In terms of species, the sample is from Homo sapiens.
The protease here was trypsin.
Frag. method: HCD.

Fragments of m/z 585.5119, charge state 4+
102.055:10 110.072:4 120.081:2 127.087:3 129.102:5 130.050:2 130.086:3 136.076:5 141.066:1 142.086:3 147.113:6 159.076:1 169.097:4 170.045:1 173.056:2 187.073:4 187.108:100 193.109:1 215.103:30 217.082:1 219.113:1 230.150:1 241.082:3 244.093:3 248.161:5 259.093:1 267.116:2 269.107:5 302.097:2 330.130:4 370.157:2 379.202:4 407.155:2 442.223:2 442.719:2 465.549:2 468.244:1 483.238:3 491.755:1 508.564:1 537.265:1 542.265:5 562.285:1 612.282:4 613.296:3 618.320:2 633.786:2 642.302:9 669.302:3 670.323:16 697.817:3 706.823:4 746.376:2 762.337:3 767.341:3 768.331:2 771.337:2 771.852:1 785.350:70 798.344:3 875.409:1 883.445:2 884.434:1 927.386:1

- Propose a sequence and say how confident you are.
  HMTLEGEEEN[+0.9840]GEVHQAREDK
Match confidence: almost certain, 99%

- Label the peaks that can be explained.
  102.055 [immonium E], 110.072 [immonium H], 129.102 [y(1)-H2O], 130.086 [y(1)-NH3], 147.113 [y(1)], 269.107 [b(2)], 370.157 [b(3)], 442.223 [y(7)++], 483.238 [b(4)], 491.755 [y(8)++], 612.282 [b(5)], 618.320 [y(5)], 633.786 [y(11)-NH3++], 642.302 [y(11)++], 669.302 [b(6)], 697.817 [y(12)-H2O++], 706.823 [y(12)++], 746.376 [y(6)], 762.337 [y(13)-H2O++], 771.337 [y(13)++], 798.344 [b(7)], 883.445 [y(7)], 927.386 [b(8)]

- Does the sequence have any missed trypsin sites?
  Total missed: 1 (after R17).

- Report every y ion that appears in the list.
  y1, y5, y6, y7, y8, y11, y12 and y13.

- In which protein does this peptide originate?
  Eukaryotic translation initiation factor 2D (EIF2D, P41214), residues 217 to 236.